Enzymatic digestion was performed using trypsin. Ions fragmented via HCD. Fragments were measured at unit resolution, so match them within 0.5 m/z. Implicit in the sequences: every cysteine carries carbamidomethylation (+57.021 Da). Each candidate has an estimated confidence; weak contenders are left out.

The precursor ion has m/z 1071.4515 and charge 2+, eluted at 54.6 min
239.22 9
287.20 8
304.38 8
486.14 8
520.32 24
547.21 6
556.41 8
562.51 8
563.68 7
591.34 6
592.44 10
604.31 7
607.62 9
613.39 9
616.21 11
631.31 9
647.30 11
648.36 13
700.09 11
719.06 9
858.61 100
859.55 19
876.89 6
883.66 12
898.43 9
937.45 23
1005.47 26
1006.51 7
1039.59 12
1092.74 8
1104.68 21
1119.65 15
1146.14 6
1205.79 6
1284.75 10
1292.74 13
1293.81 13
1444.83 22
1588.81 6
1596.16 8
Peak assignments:
| m/z | ion |
|---|---|
| 304.38 | y2 |
| 520.32 | y4 |
| 591.34 | y5 |
| 648.36 | y6 |
| 858.61 | y8 |
| 1005.47 | y9 |
| 1104.68 | y10 |
| 1205.79 | y11 |
| 1292.74 | y12 |
| 647.30 | y12^2+ |
| 547.21 | b5 |
| 937.45 | b9 |
| 1284.75 | b12 |
| 287.20 | y2-17 |
| 631.31 | y6-17 |
| 616.21 | b6-18 |
| 1119.65 | b11-18 |
| 859.55 | y8 iso1 |
| 1006.51 | y9 iso1 |
| 1293.81 | y12 iso1 |
Leading candidate: DVDCGSTDSTVM[Oxidation]PLGATDER
Match confidence: 0.99
Chemical formula: C83H136N24O38S2
Monoisotopic mass: 2140.8889 Da
Matched intensity: 65%
Bond coverage: 10 of 19
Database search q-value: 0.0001
Protein match: DNA-directed RNA polymerase subunit beta' (rpoC, Q9RVW0)
Residues: 1127-1146
Taxon: Deinococcus radiodurans
Measured neutral mass: 2140.888 Da
Residues the ladder does not order: D1-G5, S6-D8, P13-L14, T17-D18, E19-R20